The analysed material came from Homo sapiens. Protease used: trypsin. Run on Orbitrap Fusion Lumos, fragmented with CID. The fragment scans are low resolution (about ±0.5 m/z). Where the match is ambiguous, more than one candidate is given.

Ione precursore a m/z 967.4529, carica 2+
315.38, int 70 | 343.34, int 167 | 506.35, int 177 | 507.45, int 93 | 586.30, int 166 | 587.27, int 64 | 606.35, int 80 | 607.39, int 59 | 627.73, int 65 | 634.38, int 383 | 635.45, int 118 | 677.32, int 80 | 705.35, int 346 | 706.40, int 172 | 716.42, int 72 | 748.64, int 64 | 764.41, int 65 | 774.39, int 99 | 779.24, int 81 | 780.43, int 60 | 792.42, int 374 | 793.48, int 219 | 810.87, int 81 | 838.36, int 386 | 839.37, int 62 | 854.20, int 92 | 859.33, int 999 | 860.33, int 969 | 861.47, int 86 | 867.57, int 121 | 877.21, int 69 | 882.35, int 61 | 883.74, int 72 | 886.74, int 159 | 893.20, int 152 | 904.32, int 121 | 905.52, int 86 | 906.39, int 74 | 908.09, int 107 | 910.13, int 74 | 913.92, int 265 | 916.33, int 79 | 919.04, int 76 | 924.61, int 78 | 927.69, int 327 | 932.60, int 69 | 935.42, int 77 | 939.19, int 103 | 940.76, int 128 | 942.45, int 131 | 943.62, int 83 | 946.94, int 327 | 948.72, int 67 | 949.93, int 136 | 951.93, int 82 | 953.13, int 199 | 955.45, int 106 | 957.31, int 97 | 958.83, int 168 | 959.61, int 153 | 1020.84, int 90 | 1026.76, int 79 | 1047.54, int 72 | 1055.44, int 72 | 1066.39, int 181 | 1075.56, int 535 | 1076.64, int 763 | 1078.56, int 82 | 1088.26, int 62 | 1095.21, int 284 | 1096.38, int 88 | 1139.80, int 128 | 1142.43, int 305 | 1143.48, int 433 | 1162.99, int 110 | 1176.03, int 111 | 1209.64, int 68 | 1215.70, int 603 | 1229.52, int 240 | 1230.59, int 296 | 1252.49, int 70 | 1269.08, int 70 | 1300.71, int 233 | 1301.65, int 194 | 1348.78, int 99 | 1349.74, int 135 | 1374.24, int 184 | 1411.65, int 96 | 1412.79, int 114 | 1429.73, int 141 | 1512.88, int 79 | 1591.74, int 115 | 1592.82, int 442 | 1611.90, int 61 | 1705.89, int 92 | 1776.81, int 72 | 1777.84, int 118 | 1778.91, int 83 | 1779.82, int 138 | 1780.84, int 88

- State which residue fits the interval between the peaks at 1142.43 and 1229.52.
  The distance between the peaks is 87.09, which fits the residue mass of serine (S), 87.03.

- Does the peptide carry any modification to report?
  Yes, it carries a TMT 6/10/11-plex tag on the N-terminus and methylthio (MMTS) blocking on C14.

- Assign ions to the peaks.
  586.30 (y4); 859.33 (y7); 1142.43 (y10); 1229.52 (y11); 1591.74 (y14); 343.34 (b1); 506.35 (b2); 634.38 (b3); 705.35 (b4); 792.42 (b5); 1075.56 (b8); 1348.78 (b11); 957.31 (y8-NH3); 774.39 (b5-H2O); 942.45 (b7-H2O); 1592.82 (b13-H2O); 315.38 (a1); 606.35 (a3); 677.32 (a4); 764.41 (a5); 932.60 (a7); 1047.54 (a8); 587.27 (y4 iso1); 635.45 (b3 iso1); 706.40 (b4 iso1); 793.48 (b5 iso1); 943.62 (b7-H2O iso1)

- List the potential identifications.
  [TMT6plex]-LYQASPADSGEYVC[Methylthio]R [very high]